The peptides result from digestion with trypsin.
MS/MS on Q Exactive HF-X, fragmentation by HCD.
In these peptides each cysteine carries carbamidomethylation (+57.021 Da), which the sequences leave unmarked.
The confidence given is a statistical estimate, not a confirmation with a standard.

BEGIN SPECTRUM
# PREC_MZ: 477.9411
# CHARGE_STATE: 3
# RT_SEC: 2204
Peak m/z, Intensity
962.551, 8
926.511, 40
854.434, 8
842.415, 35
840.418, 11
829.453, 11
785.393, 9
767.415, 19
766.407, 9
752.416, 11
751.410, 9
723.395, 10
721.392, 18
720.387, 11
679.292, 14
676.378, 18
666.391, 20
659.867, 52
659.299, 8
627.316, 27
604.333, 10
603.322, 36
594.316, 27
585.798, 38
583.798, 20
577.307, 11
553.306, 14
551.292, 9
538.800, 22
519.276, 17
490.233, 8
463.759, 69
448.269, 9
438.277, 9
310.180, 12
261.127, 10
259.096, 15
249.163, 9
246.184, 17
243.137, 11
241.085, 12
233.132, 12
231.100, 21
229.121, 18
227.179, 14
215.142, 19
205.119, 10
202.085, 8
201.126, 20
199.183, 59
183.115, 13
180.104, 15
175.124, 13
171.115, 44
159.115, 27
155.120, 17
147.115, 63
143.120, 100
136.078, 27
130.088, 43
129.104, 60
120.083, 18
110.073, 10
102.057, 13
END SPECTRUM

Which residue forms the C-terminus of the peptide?
K, lysine.

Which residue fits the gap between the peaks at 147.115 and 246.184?
The two peaks differ by 99.069; this matches valine (V), residue mass 99.068.

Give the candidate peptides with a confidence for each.
- ILENGTKVEMAVK (near certain, 99%)

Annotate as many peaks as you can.
147.115: y1+
246.184: y2+
159.115: y3++
448.269: y4+
577.307: y5+
676.378: y6+
962.551: y9+
538.800: y10++
603.322: y11++
659.867: y12++
227.179: b2+
129.104: y1-H2O+
130.088: y1-NH3+
594.316: y11-H2O++
199.183: a2+
102.057: immonium E